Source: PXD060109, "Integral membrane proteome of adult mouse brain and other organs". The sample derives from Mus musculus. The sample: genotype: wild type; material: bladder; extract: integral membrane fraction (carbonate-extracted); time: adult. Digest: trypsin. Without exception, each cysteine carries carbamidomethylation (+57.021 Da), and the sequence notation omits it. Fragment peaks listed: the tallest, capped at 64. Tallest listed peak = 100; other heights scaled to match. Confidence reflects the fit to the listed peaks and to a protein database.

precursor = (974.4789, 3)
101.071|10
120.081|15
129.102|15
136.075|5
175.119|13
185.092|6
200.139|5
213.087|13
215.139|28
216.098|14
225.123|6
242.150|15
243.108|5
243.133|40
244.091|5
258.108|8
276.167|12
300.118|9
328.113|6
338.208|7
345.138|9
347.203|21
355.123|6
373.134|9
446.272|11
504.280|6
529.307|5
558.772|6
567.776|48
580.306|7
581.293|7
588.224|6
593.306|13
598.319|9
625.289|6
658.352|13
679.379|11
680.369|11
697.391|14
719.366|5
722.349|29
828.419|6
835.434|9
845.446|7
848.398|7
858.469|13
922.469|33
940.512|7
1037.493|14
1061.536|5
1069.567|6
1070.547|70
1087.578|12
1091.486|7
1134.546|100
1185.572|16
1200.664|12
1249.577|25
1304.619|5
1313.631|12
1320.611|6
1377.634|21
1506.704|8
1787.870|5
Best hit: ELIQNVKDFLSQEGADPDSIEM(ox)VATR
Assignment confidence: near certain
Modifications: oxidation on M22; Elemental formula: C124H201N33O46S; Precursor mass error: +0.8 ppm; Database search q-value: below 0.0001; Protein match: Laminin subunit beta-2 (Lamb2, Q61292); Organism: Mus musculus; Observed mass: 2920.415 Da; Residues whose order the peaks leave open: E1-L2, I3-N5, K7-D8, S11-E13
Peak labels:
101.071 → Q immonium
120.081 → F immonium
175.119 → y1+
185.092 → internal-DP-CO
213.087 → internal-DP
215.139 → a2+
216.098 → internal-SQ
225.123 → b2-H2O+
242.150 → internal-IQ
243.108 → internal-QN
243.133 → b2+
244.091 → internal-GAD
258.108 → internal-QE
276.167 → y2+
300.118 → internal-PDS
328.113 → internal-DPD
338.208 → b3-H2O+
345.138 → internal-SQE
347.203 → y3+
373.134 → internal-EGAD
446.272 → y4+
504.280 → internal-KDFL
529.307 → y5-CH4SO+
558.772 → y10-H2O++
567.776 → y10++
580.306 → b5-H2O+
581.293 → b5-NH3+
593.306 → y5+
598.319 → b5+
625.289 → y11++
658.352 → y6-CH4SO+
679.379 → b6-H2O+
697.391 → b6+
722.349 → y6+
828.419 → b15-NH3++
835.434 → y7+
858.469 → y8-CH4SO+
922.469 → y8+
940.512 → b8+
1037.493 → y9+
1069.567 → b9-H2O+
1070.547 → b9-NH3+
1087.578 → b9+
1134.546 → y10+
1185.572 → y11-CH4SO+
1200.664 → b10+
1249.577 → y11+
1313.631 → y13-CH4SO+
1320.611 → y12+
1377.634 → y13+
1787.870 → b16+